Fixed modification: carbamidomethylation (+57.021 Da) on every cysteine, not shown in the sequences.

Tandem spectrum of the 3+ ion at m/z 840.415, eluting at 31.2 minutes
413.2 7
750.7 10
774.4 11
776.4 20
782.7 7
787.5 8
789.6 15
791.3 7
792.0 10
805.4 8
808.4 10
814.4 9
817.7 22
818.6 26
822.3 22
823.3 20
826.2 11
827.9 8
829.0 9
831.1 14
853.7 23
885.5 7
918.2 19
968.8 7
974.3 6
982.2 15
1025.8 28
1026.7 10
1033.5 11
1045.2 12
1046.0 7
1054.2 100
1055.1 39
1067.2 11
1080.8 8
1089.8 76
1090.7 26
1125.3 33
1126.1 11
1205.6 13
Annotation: 789.6 [y16++], 817.7 [y17++ +G], 853.7 [y18++ +A], 918.2 [y19++ +E], 982.2 [y20++ +Q], 1025.8 [y21++ +S], 1054.2 [y22++ +G], 1089.8 [y23++ +A], 1125.3 [y24++ +A], 750.7 [y24+++], 774.4 [y25+++ +A], 413.2 [b6+], 814.4 [b10+], 885.5 [b11+ +A], 1045.2 [y22-H2O++]
Sequences that fit:
* GAAAAAGSQEAGPAAGGEGGELPVPDRR (confidence 90%)
Formula: C103H167N35O39; Theoretical neutral mass: 2518.2160 Da; Explained intensity: 54%; Bonds covered: 10 of 27; Species: Chlamydomonas reinhardtii

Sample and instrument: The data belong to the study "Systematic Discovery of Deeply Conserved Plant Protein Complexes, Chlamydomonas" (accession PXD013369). The sample originates from Chlamydomonas reinhardtii. Conditions of this sample: run type: fraction series; material: whole cells; fraction: 50. enzyme=trypsin. Fragmentation was carried out by CID. Fragment masses are of low resolution, good to about 0.5 m/z.